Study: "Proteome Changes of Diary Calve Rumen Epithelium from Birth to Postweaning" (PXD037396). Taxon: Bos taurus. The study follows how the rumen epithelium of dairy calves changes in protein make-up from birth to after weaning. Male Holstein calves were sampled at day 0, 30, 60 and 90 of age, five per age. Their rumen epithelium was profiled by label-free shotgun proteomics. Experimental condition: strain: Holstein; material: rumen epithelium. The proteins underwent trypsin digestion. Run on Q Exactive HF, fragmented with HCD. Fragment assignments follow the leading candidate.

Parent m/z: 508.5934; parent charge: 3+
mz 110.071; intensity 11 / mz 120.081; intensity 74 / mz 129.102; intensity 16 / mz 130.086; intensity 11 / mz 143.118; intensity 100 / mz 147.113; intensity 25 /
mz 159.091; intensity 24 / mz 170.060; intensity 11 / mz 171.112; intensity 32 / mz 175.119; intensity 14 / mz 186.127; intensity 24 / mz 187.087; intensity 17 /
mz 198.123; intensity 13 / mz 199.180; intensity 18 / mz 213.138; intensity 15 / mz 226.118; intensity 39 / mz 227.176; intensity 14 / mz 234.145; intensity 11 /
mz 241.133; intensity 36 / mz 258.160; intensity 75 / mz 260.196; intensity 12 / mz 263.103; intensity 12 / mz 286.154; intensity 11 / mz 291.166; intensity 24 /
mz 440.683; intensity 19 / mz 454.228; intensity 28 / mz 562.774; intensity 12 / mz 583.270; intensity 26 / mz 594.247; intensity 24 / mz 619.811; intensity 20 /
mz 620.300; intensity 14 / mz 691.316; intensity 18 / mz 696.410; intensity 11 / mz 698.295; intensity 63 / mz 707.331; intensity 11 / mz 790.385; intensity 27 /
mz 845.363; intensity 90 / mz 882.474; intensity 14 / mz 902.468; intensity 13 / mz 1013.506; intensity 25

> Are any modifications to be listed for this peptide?
No modification to report.

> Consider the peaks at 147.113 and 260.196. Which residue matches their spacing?
A gap of 113.083 fits leucine or isoleucine (L/I), residue mass 113.084.

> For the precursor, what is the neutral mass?
By the relation M = (m/z − 1.00728) × 3, M is 1522.758 Da.

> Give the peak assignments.
y(1) +K (147.113), y(2) +L (260.196), y(6) (696.410), y(8) +AD (882.474), y(9) +M (1013.506), y(11)(2+) +PQ (619.811), b(2) +WV (286.154), y(1)-H2O (129.102), y(1)-NH3 (130.086), y(10)-NH3(2+) (562.774), a(2) (258.160), H immonium (110.071), W immonium (159.091)

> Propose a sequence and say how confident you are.
1. WVPQMADHAEVLK (near certain)
Another precursor seems to contribute: GLFDEYGSK [z=2] - b(2) (171.112), y(2) (234.145), y(3) (291.166), y(4) (454.228), y(5) (583.270), y(6) (698.295), y(7) (845.363)